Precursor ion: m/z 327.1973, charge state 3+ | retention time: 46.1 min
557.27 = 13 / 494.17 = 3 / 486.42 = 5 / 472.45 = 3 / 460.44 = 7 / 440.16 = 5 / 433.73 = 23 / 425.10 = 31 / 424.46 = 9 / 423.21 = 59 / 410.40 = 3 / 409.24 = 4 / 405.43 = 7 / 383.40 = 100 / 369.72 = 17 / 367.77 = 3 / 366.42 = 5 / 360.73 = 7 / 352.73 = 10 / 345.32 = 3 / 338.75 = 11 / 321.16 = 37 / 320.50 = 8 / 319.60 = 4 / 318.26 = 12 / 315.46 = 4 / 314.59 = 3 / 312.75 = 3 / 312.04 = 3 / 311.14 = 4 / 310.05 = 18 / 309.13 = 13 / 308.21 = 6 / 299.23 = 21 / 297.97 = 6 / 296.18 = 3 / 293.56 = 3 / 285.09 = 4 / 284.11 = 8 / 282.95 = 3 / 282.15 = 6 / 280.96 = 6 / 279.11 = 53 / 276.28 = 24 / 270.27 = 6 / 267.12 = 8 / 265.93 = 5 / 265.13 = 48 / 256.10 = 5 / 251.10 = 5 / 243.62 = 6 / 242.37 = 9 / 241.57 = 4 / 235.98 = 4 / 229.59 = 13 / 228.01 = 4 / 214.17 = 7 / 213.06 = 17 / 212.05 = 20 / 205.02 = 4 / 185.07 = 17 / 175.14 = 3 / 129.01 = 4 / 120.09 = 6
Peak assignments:
y3: 423.21
b5 2+: 279.11
parent-H2O 3+: 321.16
y2: 276.28
y7 2+: 433.73
y6 2+: 369.72
b5: 557.27
b6 2+: 352.73
b2: 242.37
F immonium: 120.09
b4: 486.42
y1: 175.14
Peptide call: LKFPAFTR (prob. 99%)
Mods: none
Formula: C48H74N12O10
Theoretical neutral mass: 978.5651 Da
Precursor mass error: +5.1 ppm
Backbone bonds with an ion: 6 of 7
Order not shown by the fragments: F3-P4

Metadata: The origin of the sample is Acidithiobacillus caldus. Reference proteome of the acidophilic sulfur-oxidising bacterium Acidithiobacillus caldus grown axenically in continuous culture, part of a biomining project studying planktonic and biofilm cells of single and mixed acidophile cultures on chalcopyrite. The sample: strain: DSM 8584; genome: GCF_000175575.2; setting: axenic continuous culture, 38 °C; medium: Mackintosh basal salt medium with 5 mM potassium tetrathionate, pH 2.0. Proteins were cut into peptides with trypsin. These are CID spectra acquired on LTQ Orbitrap Elite. Low-resolution MS/MS; allow 0.5 m/z on fragment masses.